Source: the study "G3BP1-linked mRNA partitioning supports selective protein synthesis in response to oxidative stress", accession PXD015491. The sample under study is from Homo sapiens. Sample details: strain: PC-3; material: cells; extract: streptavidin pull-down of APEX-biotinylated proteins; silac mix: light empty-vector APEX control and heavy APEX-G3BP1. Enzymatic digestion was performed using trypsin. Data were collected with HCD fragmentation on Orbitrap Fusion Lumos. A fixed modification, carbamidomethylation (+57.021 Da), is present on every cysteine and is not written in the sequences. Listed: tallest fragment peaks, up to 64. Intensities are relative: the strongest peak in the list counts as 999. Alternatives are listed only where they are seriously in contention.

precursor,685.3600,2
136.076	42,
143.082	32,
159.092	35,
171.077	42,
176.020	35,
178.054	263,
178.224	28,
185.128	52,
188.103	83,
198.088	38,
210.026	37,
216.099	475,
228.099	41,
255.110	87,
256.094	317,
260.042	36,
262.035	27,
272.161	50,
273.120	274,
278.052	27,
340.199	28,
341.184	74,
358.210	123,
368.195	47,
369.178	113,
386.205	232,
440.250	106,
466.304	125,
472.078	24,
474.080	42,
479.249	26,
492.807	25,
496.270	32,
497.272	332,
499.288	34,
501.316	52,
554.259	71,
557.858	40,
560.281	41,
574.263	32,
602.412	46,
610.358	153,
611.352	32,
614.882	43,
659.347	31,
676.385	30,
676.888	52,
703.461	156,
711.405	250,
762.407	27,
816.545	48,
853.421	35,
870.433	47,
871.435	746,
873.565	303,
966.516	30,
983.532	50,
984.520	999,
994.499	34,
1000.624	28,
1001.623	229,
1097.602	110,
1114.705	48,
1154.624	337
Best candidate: NTGIICTIGPASR(+10), confident, 99%
Modified residues: a heavy SILAC label on R13
Calculated monoisotopic mass: 1368.7059 Da
Share of listed intensity explained: 67%
Cleavages seen: 10 of 12
Source protein: Pyruvate kinase PKM (PKM, P14618)
Precursor neutral mass: 1368.705 Da
What each peak is:
y9	984.520
y8	871.435
b2	216.099
y11	1154.624
y5	497.272
b3-NH3	256.094
b3	273.120
y7	711.405
b4	386.205
y6	610.358
a4	358.210
b4-NH3	369.178
y10	1097.602
y4	440.250
b3-H2O	255.110
a2	188.103
y1	185.128
y2	272.161
b4-H2O	368.195
b2-H2O	198.088
y8-H2O	853.421
b5	499.288
y9-H2O	966.516